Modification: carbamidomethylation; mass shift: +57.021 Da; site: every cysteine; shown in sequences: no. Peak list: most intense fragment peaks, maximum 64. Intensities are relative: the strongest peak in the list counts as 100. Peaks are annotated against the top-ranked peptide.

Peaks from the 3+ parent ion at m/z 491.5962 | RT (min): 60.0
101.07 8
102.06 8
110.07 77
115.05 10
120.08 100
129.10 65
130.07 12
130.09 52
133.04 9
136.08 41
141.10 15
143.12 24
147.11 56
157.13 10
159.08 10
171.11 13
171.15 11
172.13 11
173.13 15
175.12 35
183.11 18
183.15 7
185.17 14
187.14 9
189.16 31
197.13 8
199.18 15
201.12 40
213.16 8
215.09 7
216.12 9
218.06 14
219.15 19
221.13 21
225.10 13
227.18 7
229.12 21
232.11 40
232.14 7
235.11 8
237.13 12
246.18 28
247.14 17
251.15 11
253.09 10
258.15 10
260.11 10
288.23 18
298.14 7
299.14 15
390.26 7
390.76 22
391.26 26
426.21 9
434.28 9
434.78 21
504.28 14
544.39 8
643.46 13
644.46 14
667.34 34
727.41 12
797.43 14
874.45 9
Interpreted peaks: 147.11 (y1 +K); 246.18 (y2 +V); 727.41 (y7); 874.45 (y8 +M(+15.99)); 229.12 (b2 +ID); 129.10 (y1-H2O); 130.09 (y1-NH3); 201.12 (a2); 258.15 (int. SAV); 110.07 (Imm-H)
Suggested sequence: IDISAVM(+15.99)SVHSAVK
Conf.: 0.90
Modifications: oxidation on M7
Formula: C63H109N17O21S
Precursor mass error: -2.5 ppm
Share of listed intensity explained: 30%
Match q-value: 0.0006
Organism: Homo sapiens
Precursor neutral mass: 1471.767 Da
Order taken from the database: I1-D2, I3-V6, S8-A12

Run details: In terms of species, the sample is from Homo sapiens. The proteins had been digested by trypsin. Fragment spectra were generated by HCD and measured on Q Exactive.